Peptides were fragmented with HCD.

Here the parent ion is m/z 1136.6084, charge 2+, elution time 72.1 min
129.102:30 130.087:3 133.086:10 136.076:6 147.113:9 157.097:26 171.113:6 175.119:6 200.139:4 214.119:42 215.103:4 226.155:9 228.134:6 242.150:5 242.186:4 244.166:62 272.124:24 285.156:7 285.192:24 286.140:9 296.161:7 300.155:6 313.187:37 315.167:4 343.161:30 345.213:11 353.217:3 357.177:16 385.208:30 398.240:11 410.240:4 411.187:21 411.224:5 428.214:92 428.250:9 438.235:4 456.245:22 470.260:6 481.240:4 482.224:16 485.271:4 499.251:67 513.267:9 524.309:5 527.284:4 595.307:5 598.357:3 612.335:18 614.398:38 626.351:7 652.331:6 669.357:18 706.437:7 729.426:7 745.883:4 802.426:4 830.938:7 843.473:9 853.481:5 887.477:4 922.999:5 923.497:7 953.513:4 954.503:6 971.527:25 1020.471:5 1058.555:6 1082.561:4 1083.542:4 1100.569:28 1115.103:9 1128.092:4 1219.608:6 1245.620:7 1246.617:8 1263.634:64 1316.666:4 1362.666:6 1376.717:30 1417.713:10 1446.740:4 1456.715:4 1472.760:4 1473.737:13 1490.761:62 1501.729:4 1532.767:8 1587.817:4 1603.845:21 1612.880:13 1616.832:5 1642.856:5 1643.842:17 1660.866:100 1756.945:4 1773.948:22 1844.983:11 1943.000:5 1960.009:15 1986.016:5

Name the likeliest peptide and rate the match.
[+43.0058]-LGVDALGLNIYEQNDRLTPK (99%)

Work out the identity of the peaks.
y1 147.11
y2 244.17
y3 345.21
y5 614.40
y6 729.43
y7 843.47
y8 971.53
y9 1100.57
y10 1263.63
y11 1376.72
y12 1490.76
y12(2+) 745.88
y13 1603.85
y13(2+) 802.43
y14 1660.87
y14(2+) 830.94
y15 1773.95
y15(2+) 887.48
y16 1844.98
y16(2+) 923.00
y17 1960.01
y19(2+) 1058.56
b1 157.10
b2 214.12
b3 313.19
b4 428.21
b5 499.25
b6 612.34
b7 669.36
y1-NH3 130.09
y2-H2O 226.16
y8-H2O 953.51
y8-NH3 954.50
y9-H2O 1082.56
y9-NH3 1083.54
y10-H2O 1245.62
y10-NH3 1246.62
y12-H2O 1472.76
y12-NH3 1473.74
y14-H2O 1642.86
y14-NH3 1643.84
y17-NH3 1943.00
b5-H2O 481.24
a1 129.10
a3 285.19
precursor-NH3(2+) 1128.09
int(LG) 171.11
int(LN-CO) 200.14
int(VD) 215.10
int(LN) 228.13
int(ALG) 242.15
int(GVD) 272.12
int(GLN) 285.16
int(VDA) 286.14
int(DAL) 300.16
int(GVDA) 343.16
int(DALG) 357.18
int(LGLN) 398.24
immonium Y 136.08
y16(2+) iso1 923.50

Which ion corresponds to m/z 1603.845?
m/z 1603.845 is identified as y13, representing the last 13 residues (LNIYEQNDRLTPK), charge 1+.

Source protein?
Moesin (MSN, P26038), residues 218 to 237.